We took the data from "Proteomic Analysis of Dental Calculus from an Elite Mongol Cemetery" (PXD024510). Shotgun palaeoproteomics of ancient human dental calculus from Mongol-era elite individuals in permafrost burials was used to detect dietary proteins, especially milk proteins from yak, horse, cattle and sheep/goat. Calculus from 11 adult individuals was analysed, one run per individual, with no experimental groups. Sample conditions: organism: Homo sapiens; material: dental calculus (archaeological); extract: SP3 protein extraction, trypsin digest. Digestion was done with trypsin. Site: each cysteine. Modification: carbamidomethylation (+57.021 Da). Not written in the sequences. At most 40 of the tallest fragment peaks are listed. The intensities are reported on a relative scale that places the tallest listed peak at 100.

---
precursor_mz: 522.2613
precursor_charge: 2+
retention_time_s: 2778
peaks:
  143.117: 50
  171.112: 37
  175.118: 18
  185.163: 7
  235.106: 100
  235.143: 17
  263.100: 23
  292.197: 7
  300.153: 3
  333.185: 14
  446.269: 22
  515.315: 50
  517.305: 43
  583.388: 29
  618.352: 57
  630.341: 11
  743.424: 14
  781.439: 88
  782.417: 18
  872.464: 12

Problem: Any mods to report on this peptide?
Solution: No, nothing to report.

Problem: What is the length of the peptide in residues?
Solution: A total of 9 residues.

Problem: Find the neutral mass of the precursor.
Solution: M = (m/z − 1.00728) × 2 = 1042.508 Da.

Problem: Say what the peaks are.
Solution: internal LG-CO at 143.12 | internal LG at 171.11 | y1+ at 175.12 | a2+ at 235.11 | b2+ at 263.10 | y3+ at 333.19 | y4+ at 446.27 | y5+ at 517.31 | y6+ at 618.35

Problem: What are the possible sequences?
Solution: DFYTALGTR
Estimated confidence: 0.99
Other candidates: none close

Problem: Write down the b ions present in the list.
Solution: b2.

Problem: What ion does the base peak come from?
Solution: The peak at m/z 235.106 is a2+: the first 2 residues (DF), charge 1+, minus CO.

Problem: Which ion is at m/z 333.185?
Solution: The peak at m/z 333.185 belongs to y3+, i.e. the last 3 residues (GTR), charge 1+.

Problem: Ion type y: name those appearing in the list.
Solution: y1, y3, y4, y5 and y6.